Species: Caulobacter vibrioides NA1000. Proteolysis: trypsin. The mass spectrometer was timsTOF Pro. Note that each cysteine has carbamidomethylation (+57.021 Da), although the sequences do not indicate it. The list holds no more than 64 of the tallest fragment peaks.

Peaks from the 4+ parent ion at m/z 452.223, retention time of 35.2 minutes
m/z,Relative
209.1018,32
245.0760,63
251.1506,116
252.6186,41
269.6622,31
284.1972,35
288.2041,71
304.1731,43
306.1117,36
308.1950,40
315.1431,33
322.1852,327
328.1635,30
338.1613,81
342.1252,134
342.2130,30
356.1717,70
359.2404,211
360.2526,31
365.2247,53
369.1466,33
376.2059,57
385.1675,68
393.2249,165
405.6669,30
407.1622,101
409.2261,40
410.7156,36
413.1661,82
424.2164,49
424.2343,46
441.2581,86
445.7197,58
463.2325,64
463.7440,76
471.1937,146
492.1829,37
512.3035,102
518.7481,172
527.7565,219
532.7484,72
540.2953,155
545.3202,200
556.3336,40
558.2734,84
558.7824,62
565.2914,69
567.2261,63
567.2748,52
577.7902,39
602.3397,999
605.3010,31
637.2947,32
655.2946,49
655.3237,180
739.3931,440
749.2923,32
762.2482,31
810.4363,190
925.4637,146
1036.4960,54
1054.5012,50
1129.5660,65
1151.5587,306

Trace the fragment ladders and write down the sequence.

A precursor at m/z 452.223 with charge 4+ means a neutral mass of 1804.863 Da.

y ions read from the C-terminal end; the starting point is water plus a proton (19.018):
y2 288.2041: +269.1863 = a gap consistent with L/I + R
y3 359.2404: +71.0363 = A
y4 545.3202: +186.0798 = W
y5 602.3397: +57.0195 = G
y6 739.3931: +137.0534 = H
y7 810.4363: +71.0432 = A
y8 925.4637: +115.0274 = D
y9 1054.5012: +129.0375 = E
y10 1151.5587: +97.0575 = P
Remaining mass between the last y ion and MH+: 654.31 = a gap that this step does not resolve

From a start of one proton (1.007), the b ions read from the N-terminal end:
b(n) 322.1852: +321.1779 = a gap that this step does not resolve
b(n) 393.2249: +71.0397 = A
b(n) 540.2953: +147.0704 = F
b(n) 655.3237: +115.0284 = D

Result: [gap 321.1779]AFDPEDAHGWA[gap 269.1863], incomplete where a mass is shown.

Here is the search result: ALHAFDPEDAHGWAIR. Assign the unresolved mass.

ALH accounts for the 321.1779 gap (calc. 321.180).
IR accounts for the 269.1863 gap (calc. 269.185).
Peptide mass: 1804.865 Da (calculated).

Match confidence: 99%
Peaks accounted for: 209.10 int. HA; 245.08 int. ED; 251.15 int. LH; 288.20 y2+; 304.17 b3-H2O+; 315.14 int. GWA; 322.19 b3+; 328.16 b6++; 342.21 y3-NH3+; 356.17 int. HAF; 359.24 y3+; 393.22 b4+; 413.17 int. PEDA; 463.23 y8++; 518.75 y9-H2O++; 527.76 y9++; 540.30 b5+; 545.32 y4+; 567.27 y10-H2O++; 602.34 y5+; 655.32 b6+; 739.39 y6+; 810.44 y7+; 925.46 y8+; 1036.50 y9-H2O+; 1054.50 y9+; 1151.56 y10+